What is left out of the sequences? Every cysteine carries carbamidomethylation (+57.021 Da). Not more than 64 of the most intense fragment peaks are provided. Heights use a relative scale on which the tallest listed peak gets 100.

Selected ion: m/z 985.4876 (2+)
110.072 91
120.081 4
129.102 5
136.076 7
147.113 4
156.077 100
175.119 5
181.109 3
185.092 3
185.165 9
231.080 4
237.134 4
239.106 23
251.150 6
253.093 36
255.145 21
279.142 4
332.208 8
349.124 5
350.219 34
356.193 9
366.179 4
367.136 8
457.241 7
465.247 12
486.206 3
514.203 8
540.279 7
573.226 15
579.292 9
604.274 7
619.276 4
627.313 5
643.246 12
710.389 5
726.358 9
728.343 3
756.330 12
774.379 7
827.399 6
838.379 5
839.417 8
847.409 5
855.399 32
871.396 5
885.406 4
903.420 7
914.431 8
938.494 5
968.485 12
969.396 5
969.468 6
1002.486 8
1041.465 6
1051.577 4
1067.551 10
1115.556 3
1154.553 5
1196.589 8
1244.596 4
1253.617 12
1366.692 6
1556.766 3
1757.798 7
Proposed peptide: VIHDNFEIVEGLM(+15.99)TTVH (0.99)
Modified residues: oxidation on M13
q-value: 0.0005
Order not shown by the fragments: V1-I2
Interpreted peaks: [(156.077, "y1"), (255.145, "y2"), (356.193, "y3"), (457.241, "y4"), (604.274, "y5"), (774.379, "y7"), (903.420, "y8"), (1002.486, "y9"), (1757.798, "y15"), (350.219, "b3"), (465.247, "b4"), (579.292, "b5"), (726.358, "b6"), (855.399, "b7"), (968.485, "b8"), (1067.551, "b9"), (1196.589, "b10"), (1253.617, "b11"), (627.313, "b11 2+"), (1366.692, "b12"), (237.134, "y2-H2O"), (540.279, "y5-CH4SO"), (885.406, "y8-H2O"), (938.494, "y9-CH4SO"), (1051.577, "y10-CH4SO"), (1556.766, "y14-CH4SO"), (332.208, "b3-H2O"), (838.379, "b7-NH3"), (185.165, "a2"), (827.399, "a7"), (251.150, "int IH"), (253.093, "int HD"), (366.179, "int IHD"), (367.136, "int HDN"), (514.203, "int HDNF"), (110.072, "imm(H)"), (120.081, "imm(F)")]

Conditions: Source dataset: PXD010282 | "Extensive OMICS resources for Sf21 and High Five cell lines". Species listed for the study: Spodoptera frugiperda and Trichoplusia ni. Conditions of this sample: strain: Sf21; material: cells; extract: tryptic peptides, high pH reversed-phase prefractionated; method: MaxQuant Andromeda peak list, HCD FTMS. Proteins were cut into peptides with trypsin. Multiply charged fragments may be listed at their singly charged m/z, since the data were charge-deconvoluted.